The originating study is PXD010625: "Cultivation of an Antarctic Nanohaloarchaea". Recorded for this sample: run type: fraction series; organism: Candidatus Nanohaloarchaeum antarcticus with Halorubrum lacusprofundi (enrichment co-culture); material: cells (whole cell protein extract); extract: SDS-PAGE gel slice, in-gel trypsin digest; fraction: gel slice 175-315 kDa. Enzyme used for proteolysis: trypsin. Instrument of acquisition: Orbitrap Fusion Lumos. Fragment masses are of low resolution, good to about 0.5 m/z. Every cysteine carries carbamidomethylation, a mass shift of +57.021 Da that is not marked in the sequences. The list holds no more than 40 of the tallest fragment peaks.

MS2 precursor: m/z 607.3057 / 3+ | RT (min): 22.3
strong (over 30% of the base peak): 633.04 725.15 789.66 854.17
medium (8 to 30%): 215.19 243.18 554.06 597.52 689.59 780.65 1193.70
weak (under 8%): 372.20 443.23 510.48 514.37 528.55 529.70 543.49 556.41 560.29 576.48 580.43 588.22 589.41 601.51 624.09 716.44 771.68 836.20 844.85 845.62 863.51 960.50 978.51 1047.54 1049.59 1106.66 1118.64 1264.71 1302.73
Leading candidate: LEEALASGADSSEREKK
Conf.: firm, 99%
Calculated monoisotopic mass: 1818.8959 Da | Precursor error: -0.4 ppm | Bonds covered: 11 of 16 | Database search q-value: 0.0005 | Observed mass: 1818.895 Da | Residues whose order the peaks leave open: S11-E13, R14-K17
Fragment matches:
y(15)++	789.66
y(12)++	633.04
y(14)++	725.15
y(16)++	854.17
y(13)++ or y(5)	689.59
y(11)++	597.52
y(15)-H2O++	780.65
a(2)	215.19
b(2)	243.18
y(11)	1193.70
y(10)++	554.06
y(7)	863.51
y(10)	1106.66
y(12)	1264.71
b(4)	443.23
b(3)	372.20
y(8)	978.51
precursor-H2O+++	601.51
y(4)	560.29
y(8)-H2O	960.50
y(9)	1049.59
b(5)	556.41